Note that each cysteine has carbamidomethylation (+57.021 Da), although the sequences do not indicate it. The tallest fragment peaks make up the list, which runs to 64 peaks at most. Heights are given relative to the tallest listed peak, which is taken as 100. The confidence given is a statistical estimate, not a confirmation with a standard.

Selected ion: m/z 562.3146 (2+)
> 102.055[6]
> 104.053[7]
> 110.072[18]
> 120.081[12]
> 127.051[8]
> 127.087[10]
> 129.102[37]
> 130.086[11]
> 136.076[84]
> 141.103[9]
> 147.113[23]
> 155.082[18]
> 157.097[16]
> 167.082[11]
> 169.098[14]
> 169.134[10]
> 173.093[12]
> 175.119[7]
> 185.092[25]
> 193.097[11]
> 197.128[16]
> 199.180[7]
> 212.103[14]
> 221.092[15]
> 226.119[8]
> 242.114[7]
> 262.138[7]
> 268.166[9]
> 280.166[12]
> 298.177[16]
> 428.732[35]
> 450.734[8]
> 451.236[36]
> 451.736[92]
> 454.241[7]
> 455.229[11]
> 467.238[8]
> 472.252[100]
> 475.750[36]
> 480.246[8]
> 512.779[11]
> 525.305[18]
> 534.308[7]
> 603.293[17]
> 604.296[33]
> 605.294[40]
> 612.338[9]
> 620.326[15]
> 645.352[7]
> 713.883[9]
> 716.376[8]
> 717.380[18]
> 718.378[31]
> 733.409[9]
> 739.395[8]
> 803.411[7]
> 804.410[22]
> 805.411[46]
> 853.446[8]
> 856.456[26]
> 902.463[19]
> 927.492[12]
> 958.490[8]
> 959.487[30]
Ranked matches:
#1 VPAPFSPPPSK (high, 90%)
Modified residues: none
Theoretical neutral mass: 1122.6073 Da
Error: +6.5 ppm
Matched intensity: 19%
Cleavages seen: 6 of 10
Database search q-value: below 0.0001
Protein: NHS-like protein 3 (Nhsl3, A2A7S8)
Measured neutral mass: 1122.615 Da
Order not fixed by the main ion series: P4-F5, P7-S10
Annotation: 120.081 F immonium | 129.102 y1-H2O | 130.086 y1-NH3 | 147.113 y1 | 169.134 a2 | 197.128 b2 | 268.166 b3 | 428.732 y8^2 | 512.779 y10^2 | 525.305 y5 | 612.338 y6 | 856.456 y8 | 927.492 y9
Probably mixed in: YGPSLMPGGNK, 2+, precursor 560.78. Ions: 221.092 b2 | 472.252 y5 | 603.293 y6 | 716.376 y7 | 803.411 y8

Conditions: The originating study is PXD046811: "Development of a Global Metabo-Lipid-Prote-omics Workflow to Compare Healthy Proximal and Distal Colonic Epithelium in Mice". Material from Mus musculus was analysed. Sample details: genotype: wild type; health: healthy. Proteins were subjected to digestion with trypsin. Setup: Q Exactive HF-X, HCD.